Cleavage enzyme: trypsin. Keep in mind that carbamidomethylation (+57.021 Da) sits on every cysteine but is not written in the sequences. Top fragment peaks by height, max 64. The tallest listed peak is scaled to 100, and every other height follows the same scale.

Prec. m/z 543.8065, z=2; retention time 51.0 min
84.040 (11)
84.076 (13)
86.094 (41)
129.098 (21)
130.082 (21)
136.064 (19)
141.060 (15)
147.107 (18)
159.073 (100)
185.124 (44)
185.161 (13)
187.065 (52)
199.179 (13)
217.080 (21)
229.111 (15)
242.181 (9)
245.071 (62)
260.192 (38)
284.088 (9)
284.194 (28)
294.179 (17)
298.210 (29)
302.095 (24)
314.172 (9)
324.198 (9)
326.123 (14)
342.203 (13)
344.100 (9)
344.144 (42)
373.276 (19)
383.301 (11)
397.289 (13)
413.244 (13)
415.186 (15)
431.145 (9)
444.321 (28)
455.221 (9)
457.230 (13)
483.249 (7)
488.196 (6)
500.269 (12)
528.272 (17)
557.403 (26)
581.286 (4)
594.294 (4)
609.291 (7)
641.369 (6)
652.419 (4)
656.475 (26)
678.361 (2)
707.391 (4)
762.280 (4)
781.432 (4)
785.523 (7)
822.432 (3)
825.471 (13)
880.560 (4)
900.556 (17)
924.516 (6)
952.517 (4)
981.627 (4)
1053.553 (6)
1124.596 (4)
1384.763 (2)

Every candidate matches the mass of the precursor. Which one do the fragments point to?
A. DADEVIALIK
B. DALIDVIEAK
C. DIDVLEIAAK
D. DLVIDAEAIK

It's A: DADEVIALIK. The number of matched b and y ions is 10 for A, 4 for B, 2 for C and 2 for D.

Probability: 0.99
Interpreted peaks: a2 (159.073), b2 (187.065), DEV internal (344.144), imm L/I (86.094), y2 (260.192), IAL internal (298.210), VIA internal (284.194), y4 (444.321), y5 (557.403), y6 (656.475), b3 (302.095), y1-NH3 (130.082), y3 (373.276), y8 (900.556), ADEV internal (415.186), EVI internal (342.203), VIAL internal (397.289), EVIA internal (413.244), DEVI internal (457.230), b3-H2O (284.088), EVI-H2O internal (324.198), b4 (431.145), y7 (785.523)